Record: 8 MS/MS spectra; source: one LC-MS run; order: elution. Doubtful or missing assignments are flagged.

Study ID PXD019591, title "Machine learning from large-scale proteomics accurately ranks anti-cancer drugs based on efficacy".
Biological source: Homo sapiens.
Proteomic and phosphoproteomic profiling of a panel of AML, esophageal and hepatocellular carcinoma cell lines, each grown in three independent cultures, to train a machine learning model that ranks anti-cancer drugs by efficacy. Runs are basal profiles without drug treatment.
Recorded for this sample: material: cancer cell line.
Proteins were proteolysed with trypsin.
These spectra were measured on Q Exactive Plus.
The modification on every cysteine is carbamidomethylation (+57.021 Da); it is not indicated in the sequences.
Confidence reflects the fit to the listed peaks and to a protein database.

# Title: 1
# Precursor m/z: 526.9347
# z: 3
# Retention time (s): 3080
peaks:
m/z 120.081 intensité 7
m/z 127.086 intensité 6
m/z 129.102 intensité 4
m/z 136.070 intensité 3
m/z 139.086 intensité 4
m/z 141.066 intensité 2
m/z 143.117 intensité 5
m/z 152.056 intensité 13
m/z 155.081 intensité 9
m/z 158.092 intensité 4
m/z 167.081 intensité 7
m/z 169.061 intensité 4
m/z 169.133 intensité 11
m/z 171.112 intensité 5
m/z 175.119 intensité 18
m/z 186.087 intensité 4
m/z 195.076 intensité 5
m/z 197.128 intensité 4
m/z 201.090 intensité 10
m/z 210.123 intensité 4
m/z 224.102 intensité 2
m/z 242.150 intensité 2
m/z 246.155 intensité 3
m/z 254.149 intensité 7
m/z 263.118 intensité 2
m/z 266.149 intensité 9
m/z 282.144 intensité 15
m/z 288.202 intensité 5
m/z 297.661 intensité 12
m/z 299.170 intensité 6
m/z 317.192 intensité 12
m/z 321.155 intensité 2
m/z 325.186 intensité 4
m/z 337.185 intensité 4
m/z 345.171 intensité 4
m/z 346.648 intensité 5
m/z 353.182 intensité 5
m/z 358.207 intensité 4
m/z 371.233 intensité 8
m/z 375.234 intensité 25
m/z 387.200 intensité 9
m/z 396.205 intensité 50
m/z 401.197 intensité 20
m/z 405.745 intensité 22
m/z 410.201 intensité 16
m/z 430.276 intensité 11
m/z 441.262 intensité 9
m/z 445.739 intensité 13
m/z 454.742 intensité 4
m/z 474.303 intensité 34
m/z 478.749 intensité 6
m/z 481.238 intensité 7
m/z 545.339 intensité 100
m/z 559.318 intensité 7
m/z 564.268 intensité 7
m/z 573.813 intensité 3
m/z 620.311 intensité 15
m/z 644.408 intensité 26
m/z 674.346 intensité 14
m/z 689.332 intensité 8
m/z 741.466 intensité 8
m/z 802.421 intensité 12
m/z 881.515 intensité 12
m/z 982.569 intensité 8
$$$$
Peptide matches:
1) QGLAETAS[Phospho]PVAVSLR (prob. 0.99)
Calculated mass: 1577.7814 Da
Bonds covered: 9 of 14
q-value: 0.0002
Precursor neutral mass: 1577.782 Da
Stretches of unproven order: Q1-G2, A4-S8
Identified fragments:
143.117	int GL-CO
158.092	a(2)
169.061	b(2)-NH3
169.133	int PV-CO
171.112	int GL
175.119	y(1)
186.087	b(2)
197.128	int PV
242.150	int GLA
282.144	b(3)-NH3
288.202	y(2)
299.170	b(3)
353.182	b(4)-NH3
358.207	y(3)-NH3
371.233	y(7)++
375.234	y(3)
405.745	y(8)-H3PO4++
441.262	y(9)-H3PO4++
474.303	y(4)
481.238	b(5)-H2O
545.339	y(5)
644.408	y(6)
741.466	y(7)
881.515	y(9)-H3PO4
982.569	y(10)-H3PO4

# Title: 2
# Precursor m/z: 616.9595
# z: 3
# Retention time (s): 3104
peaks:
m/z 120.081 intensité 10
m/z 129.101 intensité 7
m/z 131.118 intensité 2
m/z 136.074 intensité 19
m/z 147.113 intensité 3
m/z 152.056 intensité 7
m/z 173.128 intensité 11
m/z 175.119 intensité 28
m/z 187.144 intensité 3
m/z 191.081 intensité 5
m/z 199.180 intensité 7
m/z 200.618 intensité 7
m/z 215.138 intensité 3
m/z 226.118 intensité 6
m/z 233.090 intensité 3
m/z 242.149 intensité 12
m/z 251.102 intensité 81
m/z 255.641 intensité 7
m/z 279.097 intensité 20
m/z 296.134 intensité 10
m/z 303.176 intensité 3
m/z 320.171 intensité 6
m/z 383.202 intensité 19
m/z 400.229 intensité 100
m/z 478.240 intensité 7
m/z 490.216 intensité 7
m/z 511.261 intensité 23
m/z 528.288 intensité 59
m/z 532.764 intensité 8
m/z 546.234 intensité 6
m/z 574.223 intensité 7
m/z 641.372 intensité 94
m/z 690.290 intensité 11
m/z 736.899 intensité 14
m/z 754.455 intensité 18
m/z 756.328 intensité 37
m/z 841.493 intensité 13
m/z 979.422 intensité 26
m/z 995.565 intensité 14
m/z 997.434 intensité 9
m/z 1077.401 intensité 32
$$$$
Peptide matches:
1) DYASHLS[Phospho]PGSIIQPQR (prob. 0.99)
Calculated mass: 1847.8567 Da
Bonds covered: 10 of 15
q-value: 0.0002
Precursor neutral mass: 1847.857 Da
Stretches of unproven order: D1-Y2, A3-H5, L6-S7, P8-G9
Identified fragments:
136.074	Y immonium
175.119	y(1)
200.618	y(3)++
226.118	int QP
242.149	int IQ
251.102	a(2)
279.097	b(2)
296.134	int ASH
303.176	y(2)
383.202	y(3)-NH3
400.229	y(3)
511.261	y(4)-NH3
528.288	y(4)
574.223	b(5)
641.372	y(5)
736.899	y(14)-H3PO4++
754.455	y(6)
756.328	b(7)-H3PO4
841.493	y(7)
995.565	y(9)
997.434	b(10)-H3PO4
1077.401	b(10)-H2O

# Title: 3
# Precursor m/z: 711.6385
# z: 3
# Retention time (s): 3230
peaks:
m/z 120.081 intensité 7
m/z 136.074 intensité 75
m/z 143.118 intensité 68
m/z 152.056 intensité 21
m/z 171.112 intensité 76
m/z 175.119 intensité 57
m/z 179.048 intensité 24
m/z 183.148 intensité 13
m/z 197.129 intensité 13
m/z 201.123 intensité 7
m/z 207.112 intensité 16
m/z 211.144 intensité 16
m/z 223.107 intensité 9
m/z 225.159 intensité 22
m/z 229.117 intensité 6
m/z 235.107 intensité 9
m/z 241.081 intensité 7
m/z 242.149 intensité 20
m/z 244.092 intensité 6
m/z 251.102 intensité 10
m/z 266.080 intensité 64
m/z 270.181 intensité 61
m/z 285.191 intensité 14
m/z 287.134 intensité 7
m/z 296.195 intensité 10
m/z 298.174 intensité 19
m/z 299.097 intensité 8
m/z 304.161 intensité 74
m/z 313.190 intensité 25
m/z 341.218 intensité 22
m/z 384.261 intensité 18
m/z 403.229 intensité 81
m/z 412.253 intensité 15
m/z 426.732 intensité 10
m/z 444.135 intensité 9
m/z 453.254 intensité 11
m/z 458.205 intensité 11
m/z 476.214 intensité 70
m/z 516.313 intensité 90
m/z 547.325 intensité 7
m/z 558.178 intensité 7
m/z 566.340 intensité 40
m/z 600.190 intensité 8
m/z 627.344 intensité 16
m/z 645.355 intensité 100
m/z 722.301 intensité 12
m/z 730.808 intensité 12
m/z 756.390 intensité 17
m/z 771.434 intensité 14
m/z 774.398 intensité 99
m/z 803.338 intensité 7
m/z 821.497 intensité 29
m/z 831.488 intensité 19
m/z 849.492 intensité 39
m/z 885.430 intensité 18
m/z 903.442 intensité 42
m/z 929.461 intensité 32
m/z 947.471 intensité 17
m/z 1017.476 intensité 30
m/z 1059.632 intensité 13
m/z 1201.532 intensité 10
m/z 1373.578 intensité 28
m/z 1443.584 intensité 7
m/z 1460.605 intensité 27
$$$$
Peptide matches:
1) GLVAAYSGDS[Phospho]DNEEELVER (prob. 0.90)
2) GLVAAYS[Phospho]GDSDNEEELVER (prob. 0.10)
Calculated mass: 2131.8947 Da
Bonds covered: 12 of 18
Precursor neutral mass: 2131.894 Da
Stretches of unproven order: G1-L2, Y6-D11
Identified fragments for the first candidate:
136.074	Y immonium
143.118	a(2)
171.112	b(2)
175.119	y(1)
201.123	int VE-CO
207.112	int AY-CO
223.107	int YS-CO
229.117	int VE
235.107	int AY
242.149	int VAA
244.092	int NE
251.102	int YS
270.181	b(3)
287.134	y(2)-NH3
304.161	y(2)
341.218	b(4)
384.261	a(5)
403.229	y(3)
412.253	b(5)
516.313	y(4)
627.344	y(5)-H2O
645.355	y(5)
730.808	y(13)-H3PO4++
756.390	y(6)-H2O
774.398	y(6)
885.430	y(7)-H2O
903.442	y(7)
1017.476	y(8)
1201.532	y(10)-H3PO4
1373.578	y(12)-H3PO4
1460.605	y(13)-H3PO4

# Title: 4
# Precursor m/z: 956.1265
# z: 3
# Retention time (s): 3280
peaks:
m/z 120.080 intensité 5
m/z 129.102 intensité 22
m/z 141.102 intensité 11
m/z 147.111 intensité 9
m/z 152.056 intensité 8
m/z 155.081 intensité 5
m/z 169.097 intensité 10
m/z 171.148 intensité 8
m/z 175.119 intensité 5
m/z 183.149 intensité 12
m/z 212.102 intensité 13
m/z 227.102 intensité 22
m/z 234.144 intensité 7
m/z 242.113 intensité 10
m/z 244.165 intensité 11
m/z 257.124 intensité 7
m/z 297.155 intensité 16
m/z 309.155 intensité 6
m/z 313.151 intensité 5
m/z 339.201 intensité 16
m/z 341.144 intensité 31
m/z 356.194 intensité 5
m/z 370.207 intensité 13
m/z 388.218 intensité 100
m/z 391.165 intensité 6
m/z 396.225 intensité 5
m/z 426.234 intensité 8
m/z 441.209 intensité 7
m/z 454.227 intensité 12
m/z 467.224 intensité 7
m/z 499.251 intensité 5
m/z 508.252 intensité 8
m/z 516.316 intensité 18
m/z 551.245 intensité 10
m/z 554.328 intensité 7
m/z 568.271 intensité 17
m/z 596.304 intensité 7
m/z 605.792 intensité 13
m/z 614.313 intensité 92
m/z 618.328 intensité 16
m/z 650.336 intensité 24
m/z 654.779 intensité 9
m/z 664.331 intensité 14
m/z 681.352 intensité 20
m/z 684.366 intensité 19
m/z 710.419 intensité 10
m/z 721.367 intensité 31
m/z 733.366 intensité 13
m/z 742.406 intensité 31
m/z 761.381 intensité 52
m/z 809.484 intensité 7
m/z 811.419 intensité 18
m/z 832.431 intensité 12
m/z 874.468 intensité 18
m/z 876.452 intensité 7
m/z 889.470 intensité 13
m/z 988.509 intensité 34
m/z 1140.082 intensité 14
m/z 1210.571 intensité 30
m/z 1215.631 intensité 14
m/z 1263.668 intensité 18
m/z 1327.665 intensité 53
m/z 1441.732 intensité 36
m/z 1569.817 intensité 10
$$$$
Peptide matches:
1) KVVGSM[Oxidation]PT[Phospho]AGSAGSVPENLNLFPEPGSK (prob. 0.35)
2) KVVGSM[Oxidation]PTAGS[Phospho]AGSVPENLNLFPEPGSK (prob. 0.35)
3) KVVGSM[Oxidation]PTAGSAGS[Phospho]VPENLNLFPEPGSK (prob. 0.20)
Precursor neutral mass: 2865.358 Da
Identified fragments for the first candidate:
120.080	F immonium
129.102	y(1)-H2O
147.111	y(1)
155.081	int PG
227.102	int PE
234.144	y(2)
242.113	int PGS
341.144	int PEN
370.207	y(4)-H2O
388.218	y(4)
391.165	int VGSM[Oxidation]
454.227	int PENL
499.251	y(5)-H2O
554.328	b(6)-CH4SO
568.271	int PENLN
596.304	y(6)-H2O
614.313	y(6)
618.328	b(6)
654.779	b(14)-H2O++
664.331	b(15)-H3PO4++
681.352	int PENLNL
721.367	y(13)++
761.381	y(7)
874.468	y(8)
988.509	y(9)
1215.631	y(11)
1327.665	b(15)-H3PO4
1441.732	y(13)

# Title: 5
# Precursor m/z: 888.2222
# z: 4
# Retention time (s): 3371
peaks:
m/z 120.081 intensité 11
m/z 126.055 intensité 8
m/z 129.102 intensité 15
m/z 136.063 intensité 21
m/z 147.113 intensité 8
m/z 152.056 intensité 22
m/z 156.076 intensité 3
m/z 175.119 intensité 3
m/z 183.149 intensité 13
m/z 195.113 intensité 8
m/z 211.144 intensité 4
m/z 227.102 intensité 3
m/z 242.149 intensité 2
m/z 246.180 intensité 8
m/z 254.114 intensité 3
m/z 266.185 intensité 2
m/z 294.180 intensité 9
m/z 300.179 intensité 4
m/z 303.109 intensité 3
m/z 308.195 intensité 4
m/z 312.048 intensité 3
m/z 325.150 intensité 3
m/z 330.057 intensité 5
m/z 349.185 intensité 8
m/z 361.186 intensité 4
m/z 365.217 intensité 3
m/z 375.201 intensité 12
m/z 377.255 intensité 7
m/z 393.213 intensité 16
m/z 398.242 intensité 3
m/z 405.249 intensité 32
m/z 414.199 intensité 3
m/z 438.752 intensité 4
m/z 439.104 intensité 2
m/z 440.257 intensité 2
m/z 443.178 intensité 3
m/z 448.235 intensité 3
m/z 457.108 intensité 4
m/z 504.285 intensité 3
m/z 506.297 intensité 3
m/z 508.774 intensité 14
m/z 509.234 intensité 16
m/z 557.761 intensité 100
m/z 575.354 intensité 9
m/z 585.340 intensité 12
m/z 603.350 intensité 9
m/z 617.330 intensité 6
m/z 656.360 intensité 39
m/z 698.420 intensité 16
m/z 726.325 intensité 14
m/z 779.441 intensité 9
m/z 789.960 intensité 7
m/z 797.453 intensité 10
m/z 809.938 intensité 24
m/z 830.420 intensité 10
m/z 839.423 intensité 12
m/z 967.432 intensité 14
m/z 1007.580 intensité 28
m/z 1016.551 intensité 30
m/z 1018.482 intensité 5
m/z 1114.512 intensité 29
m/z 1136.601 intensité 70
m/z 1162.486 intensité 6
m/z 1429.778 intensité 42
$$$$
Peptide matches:
1) KAQHLSATVAEPPVPPPLPPPTPLPPPS[Phospho]PPSEVK (prob. 0.90)
Calculated mass: 3548.8684 Da
Bonds covered: 9 of 33
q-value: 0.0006
Precursor neutral mass: 3548.860 Da
Stretches of unproven order: K1-A10, P13-V14, P15-L24, P26-S28, P29-E32
Identified fragments:
129.102	y(1)-H2O
147.113	y(1)
183.149	int PL-CO
195.113	int PP
211.144	int PL
227.102	int EP
246.180	y(2)
294.180	int PPV
308.195	int PPL
393.213	int PPPT
405.249	int PPPL
504.285	b(10)++
506.297	int PPTPL
508.774	y(10)-H3PO4++
509.234	y(9)++
557.761	y(10)++
585.340	int PPVPPP
603.350	int PLPPPT
617.330	b(12)++
656.360	y(6)
809.938	y(16)-H3PO4++
1114.512	y(10)
1136.601	b(11)
1429.778	b(14)

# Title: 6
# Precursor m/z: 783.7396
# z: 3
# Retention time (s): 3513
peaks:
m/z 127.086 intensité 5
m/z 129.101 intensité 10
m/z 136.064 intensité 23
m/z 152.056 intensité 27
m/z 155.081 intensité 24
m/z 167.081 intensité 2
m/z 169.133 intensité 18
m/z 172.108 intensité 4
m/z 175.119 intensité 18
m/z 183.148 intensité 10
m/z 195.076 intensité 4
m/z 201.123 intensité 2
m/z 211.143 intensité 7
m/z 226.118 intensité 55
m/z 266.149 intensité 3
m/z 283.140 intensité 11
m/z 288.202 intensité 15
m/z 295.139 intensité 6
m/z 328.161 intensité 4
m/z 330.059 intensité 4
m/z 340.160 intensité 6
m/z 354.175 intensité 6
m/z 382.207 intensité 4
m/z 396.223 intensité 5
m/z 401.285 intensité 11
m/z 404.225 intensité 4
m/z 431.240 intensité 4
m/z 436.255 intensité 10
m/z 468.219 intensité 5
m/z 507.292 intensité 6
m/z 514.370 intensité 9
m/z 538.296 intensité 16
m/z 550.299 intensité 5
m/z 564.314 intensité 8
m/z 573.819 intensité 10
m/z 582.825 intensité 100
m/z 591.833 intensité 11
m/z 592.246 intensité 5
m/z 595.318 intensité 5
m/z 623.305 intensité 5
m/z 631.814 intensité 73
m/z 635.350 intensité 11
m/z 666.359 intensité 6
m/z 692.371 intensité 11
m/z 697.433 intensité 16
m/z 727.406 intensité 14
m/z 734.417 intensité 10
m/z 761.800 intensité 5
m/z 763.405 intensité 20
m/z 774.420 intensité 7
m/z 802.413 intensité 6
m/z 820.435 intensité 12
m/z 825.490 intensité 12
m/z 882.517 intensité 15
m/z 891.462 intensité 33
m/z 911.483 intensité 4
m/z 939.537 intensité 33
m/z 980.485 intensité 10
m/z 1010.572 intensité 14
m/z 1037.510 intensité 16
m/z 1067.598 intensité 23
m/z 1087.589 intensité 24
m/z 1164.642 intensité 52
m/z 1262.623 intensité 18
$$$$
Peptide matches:
1) GAPQPIAGGAAPVPGAGGGANS[Phospho]LLLR (prob. 0.98)
Calculated mass: 2348.2002 Da
Bonds covered: 14 of 25
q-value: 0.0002
Precursor neutral mass: 2348.197 Da
Stretches of unproven order: G1-P3, P5-I6, G9-A10, P12-V13, P14-A16, G18-S22
Identified fragments:
127.086	int PG-CO
155.081	int PG
175.119	y(1)
183.148	int PI-CO
211.143	int PI
226.118	b(3)
283.140	int PGAG
288.202	y(2)
340.160	int PGAGG
354.175	b(4)
396.223	int PIAGG
401.285	y(3)
436.255	int PQPI
507.292	int PQPIA
514.370	y(4)
564.314	b(6)
582.825	y(13)-H3PO4++
623.305	y(13)-NH3++
631.814	y(13)++
635.350	b(7)
692.371	b(8)
697.433	y(6)-H3PO4
802.413	b(10)-H2O
820.435	b(10)
825.490	y(8)-H3PO4
882.517	y(9)-H3PO4
891.462	b(11)
939.537	y(10)-H3PO4
980.485	y(9)
1010.572	y(11)-H3PO4
1037.510	y(10)
1067.598	y(12)-H3PO4
1087.589	b(13)
1164.642	y(13)-H3PO4
1262.623	y(13)

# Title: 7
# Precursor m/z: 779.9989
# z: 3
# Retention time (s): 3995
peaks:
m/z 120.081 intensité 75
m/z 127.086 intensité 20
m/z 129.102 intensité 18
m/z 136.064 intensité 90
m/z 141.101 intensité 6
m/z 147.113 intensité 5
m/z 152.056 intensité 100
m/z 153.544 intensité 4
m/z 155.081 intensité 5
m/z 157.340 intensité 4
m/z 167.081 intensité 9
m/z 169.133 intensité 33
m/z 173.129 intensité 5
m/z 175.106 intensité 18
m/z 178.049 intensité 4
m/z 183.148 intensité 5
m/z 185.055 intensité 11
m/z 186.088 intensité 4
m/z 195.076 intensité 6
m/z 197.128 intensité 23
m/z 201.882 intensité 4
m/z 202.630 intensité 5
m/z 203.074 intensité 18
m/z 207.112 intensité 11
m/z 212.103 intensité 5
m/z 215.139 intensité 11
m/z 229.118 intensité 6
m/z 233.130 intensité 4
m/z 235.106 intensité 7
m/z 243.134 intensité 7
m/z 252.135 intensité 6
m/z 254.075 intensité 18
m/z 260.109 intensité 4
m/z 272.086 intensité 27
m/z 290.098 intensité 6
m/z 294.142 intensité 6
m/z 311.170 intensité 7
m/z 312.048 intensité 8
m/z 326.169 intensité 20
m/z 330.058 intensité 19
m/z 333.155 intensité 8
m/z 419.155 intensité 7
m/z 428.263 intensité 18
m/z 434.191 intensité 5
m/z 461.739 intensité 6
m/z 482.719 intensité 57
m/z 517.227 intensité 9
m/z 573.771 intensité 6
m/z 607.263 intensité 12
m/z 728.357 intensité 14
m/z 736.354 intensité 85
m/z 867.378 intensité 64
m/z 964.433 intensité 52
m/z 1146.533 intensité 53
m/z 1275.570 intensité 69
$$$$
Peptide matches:
1) DSSFFANPVEIS[Phospho]PPYCSQGR (prob. 0.90)
Calculated mass: 2336.9773 Da
Bonds covered: 4 of 19
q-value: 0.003
Precursor neutral mass: 2336.975 Da
Stretches of unproven order: D1-S3, F4-S12, P14-Y15, C16-R20
Identified fragments:
120.081	F immonium
169.133	int PV-CO
185.055	b(2)-H2O
186.088	int AN
197.128	int PV
207.112	int SF-CO
212.103	int NP
215.139	int EI-CO
229.118	int VE
235.106	int SF
243.134	int EI
272.086	b(3)-H2O
290.098	b(3)
311.170	int NPV
326.169	int PVE
333.155	int FAN
419.155	b(4)-H2O
434.191	y(7)++
482.719	y(8)++
517.227	y(9)-H3PO4++
573.771	y(10)-H3PO4++
607.263	y(5)
736.354	y(13)-H3PO4++
867.378	y(7)
964.433	y(8)
1146.533	y(10)-H3PO4
1275.570	y(11)-H3PO4

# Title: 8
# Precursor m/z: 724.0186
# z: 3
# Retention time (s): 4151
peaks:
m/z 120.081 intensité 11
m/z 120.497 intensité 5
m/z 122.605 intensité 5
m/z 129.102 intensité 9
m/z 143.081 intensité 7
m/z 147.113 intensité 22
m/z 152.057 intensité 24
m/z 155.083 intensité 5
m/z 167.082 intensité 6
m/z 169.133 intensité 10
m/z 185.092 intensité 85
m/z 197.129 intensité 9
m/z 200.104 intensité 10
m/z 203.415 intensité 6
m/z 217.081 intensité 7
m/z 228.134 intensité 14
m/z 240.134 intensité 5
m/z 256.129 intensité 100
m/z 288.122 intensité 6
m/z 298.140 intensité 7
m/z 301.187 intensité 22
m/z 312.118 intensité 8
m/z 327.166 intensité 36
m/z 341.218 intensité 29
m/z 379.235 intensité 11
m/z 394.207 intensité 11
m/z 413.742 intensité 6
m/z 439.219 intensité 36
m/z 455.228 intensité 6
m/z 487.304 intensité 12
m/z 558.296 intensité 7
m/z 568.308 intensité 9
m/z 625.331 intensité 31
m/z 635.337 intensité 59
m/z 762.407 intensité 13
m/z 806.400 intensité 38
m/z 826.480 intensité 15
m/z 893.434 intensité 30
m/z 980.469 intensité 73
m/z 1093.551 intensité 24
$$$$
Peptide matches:
1) [Acetyl]-AAAAQLS[Phospho]LTQLSSGNPVYEK (prob. 0.70)
2) [Acetyl]-AAAAQLSLT[Phospho]QLSSGNPVYEK (prob. 0.30)
Precursor neutral mass: 2169.034 Da
Identified fragments for the first candidate:
129.102	y(1)-H2O
143.081	int AA
147.113	y(1)
167.082	b(2)-H2O
169.133	int PV-CO
185.092	b(2)
197.129	int PV
200.104	int AQ
228.134	a(3)
256.129	b(3)
327.166	b(4)
439.219	y(3)
455.228	b(5)
568.308	b(6)
635.337	y(5)
806.400	y(7)
893.434	y(8)
980.469	y(9)
1093.551	y(10)